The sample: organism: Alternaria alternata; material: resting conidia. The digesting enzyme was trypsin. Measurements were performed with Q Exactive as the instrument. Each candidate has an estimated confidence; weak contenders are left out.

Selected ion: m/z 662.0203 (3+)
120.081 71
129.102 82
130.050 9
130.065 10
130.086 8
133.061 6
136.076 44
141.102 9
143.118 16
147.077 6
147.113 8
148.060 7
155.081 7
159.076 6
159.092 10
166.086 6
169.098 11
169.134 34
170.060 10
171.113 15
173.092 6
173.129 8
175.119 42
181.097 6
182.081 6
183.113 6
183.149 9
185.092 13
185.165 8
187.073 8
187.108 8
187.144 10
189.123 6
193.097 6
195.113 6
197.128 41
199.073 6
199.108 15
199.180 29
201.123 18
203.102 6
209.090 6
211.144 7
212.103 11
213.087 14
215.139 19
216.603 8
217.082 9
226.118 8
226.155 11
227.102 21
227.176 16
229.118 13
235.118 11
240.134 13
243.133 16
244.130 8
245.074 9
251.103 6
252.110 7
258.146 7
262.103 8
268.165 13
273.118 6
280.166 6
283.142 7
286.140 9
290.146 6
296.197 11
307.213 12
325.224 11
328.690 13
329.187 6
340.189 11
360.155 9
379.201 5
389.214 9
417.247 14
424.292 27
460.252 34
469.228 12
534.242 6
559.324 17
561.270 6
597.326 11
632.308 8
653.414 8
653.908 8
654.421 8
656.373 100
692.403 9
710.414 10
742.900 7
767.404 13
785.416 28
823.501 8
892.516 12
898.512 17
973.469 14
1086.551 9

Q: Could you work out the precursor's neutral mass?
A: Taking the proton mass 1.00728 off the m/z and then multiplying by 3 gives 1983.039 Da.

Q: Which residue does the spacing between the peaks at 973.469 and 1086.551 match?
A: The peaks are 113.082 apart, matching leucine or isoleucine (L/I) with residue mass 113.084.

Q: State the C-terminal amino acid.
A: Arginine, symbol R.

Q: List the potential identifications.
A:
#1 ILDKMEADGLIEPVAVDR, near certain, 99%

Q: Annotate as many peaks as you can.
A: {"y_1": 175.119, "y_3++": 195.113, "a_2": 199.180, "b_2": 227.176, "PVA internal": 268.165, "y_2-NH3": 273.118, "y_5++": 280.166, "DGL internal": 286.140, "y_2": 290.146, "y_6++": 328.690, "IEP internal": 340.189, "y_3": 389.214, "y_4": 460.252, "y_5": 559.324, "y_6": 656.373, "y_7-H2O": 767.404, "y_7": 785.416, "b_9": 973.469, "b_10": 1086.551}

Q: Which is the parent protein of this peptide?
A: ABC transporter ATP-binding protein (AA0117_g7661, A0A177DQ38, Alternaria alternata), residues 365 to 382.